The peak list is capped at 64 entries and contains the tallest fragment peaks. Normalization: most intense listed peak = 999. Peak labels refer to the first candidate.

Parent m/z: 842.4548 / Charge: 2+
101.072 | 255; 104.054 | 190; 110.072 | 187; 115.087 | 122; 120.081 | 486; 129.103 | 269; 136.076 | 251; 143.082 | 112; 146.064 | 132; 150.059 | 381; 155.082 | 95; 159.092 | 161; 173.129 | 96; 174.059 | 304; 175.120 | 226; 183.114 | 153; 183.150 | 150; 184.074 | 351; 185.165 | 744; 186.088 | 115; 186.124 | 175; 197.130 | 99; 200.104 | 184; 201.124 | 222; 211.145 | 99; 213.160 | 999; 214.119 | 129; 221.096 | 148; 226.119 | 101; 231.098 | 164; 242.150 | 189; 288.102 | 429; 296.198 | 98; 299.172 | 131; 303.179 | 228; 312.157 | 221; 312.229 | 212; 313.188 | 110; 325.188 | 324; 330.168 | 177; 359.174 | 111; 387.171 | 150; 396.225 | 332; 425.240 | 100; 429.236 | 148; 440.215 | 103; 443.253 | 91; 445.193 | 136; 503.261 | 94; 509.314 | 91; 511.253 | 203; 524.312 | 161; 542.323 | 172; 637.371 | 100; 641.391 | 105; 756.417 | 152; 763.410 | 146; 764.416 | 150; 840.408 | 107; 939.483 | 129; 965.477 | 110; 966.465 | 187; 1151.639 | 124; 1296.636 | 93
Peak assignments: 150.059 (y1+), 221.096 (y2+), 213.160 (b2+), 312.229 (b3+), 542.323 (b5+), 641.391 (b6+), 756.417 (b7+), 1151.639 (b11+), 524.312 (b5-H2O+), 185.165 (a2+), 299.172 (INA internal), 312.157 (VDP internal), 313.188 (ALQ internal), 325.188 (PIN internal), 330.168 (VTE internal), 396.225 (PINA internal), 425.240 (VDPI internal), 429.236 (VTEV internal), 440.215 (DPIN internal), 443.253 (IVTE internal), 445.193 (TEVD internal), 509.314 (PINAL internal), 637.371 (PINALQ internal), 101.072 (imm. Q), 104.054 (imm. M)
Potential peptides:
- VIVTEVDPINALQAAM | 99%
Cleavages seen: 8 of 15 | Cleavage: one end was not made by the enzyme | Order not shown by the fragments: V1-I2, T4-E5, P8-A11, L12-A14

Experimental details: Source organism: Neurospora crassa. Proteins were subjected to digestion with trypsin. The peptides were measured on Q Exactive.